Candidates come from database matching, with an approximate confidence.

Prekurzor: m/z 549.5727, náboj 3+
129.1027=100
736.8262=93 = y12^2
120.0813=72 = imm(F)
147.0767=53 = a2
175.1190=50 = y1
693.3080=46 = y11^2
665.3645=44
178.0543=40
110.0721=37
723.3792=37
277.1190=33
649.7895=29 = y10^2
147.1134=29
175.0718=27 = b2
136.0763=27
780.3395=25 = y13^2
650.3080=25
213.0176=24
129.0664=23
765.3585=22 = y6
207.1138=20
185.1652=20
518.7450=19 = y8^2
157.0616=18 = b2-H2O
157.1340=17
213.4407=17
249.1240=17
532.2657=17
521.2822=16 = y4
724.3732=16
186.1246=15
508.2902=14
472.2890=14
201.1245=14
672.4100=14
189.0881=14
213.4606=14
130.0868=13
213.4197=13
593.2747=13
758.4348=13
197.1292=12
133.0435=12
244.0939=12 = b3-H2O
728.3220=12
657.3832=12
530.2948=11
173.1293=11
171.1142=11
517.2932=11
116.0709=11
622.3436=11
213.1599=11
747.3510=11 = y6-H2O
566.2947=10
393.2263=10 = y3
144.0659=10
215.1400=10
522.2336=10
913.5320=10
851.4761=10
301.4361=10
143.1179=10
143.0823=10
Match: SSSSFDRDDEQFAR
ID confidence: very high
Runners-up: none
PTMs: none
Molecular formula: C67H99N21O28
Backbone bonds with an ion: 9 of 13
Protein's organism: Danio rerio
Order not shown by the fragments: F5-D6, R7-D8, D9-E10, F12-A13

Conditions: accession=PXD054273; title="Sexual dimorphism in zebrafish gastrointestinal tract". organism=Danio rerio. Conditions of this sample: material: gastrointestinal tract. For digestion, trypsin was used. Fragment spectra were generated by HCD and measured on Q Exactive HF.